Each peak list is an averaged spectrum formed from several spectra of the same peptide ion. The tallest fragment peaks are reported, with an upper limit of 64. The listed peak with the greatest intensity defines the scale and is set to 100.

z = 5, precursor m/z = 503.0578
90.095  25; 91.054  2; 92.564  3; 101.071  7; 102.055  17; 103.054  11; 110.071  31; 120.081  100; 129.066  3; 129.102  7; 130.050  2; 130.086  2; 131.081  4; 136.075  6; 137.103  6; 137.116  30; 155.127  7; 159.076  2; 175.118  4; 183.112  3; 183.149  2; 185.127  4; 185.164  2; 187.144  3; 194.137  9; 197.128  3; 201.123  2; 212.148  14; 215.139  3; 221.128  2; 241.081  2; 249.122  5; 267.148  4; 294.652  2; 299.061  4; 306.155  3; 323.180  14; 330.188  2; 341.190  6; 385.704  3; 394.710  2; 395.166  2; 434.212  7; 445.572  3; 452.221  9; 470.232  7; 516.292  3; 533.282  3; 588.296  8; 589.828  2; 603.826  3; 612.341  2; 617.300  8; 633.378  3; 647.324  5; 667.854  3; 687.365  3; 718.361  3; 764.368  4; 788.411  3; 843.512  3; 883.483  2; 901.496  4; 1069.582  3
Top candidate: GK[Label:13C(6)15N(2)]EQHVTIPAHQVNAEFFEEGK[Label:13C(6)15N(2)]
Probability correct: 99%
Mods: a heavy SILAC label on K2 and a heavy SILAC label on K22 | Chemical formula: C99[13C]12H167N27[15N]4O35 | Calculated mass: 2510.2525 Da | Share of listed intensity explained: 73% | Cleavages seen: 15 of 21 | Source protein: Glutamine synthetase (glnA, P0A9C5)
Matched peaks:
imm. F	120.08
imm. H	110.07
y1-H2O	137.12
imm. E	102.06
b3	323.18
y2	212.15
y4-H2O	452.22
b2	194.14
b5	588.30
y5	617.30
y1	155.13
b4-NH3	434.21
y4	470.23
imm. Q	101.07
y3	341.19
internal PAHQVN	647.32
b8	901.50
y6	764.37
b10	1069.58
b7	788.41
b6	687.37
b7-H2O++	385.70
internal TI-CO	187.14
internal TI-H2O	197.13
internal VT-H2O	183.11
b12++	667.85
b11++	603.83
b12+++	445.57
internal PAHQV	533.28
b3-NH3	306.16
internal TI	215.14
b7++	394.71
internal VT	201.12
internal EQH	395.17
b8-H2O	883.48
b5++	294.65

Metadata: The sample was taken from Escherichia coli. Fragmentation = HCD.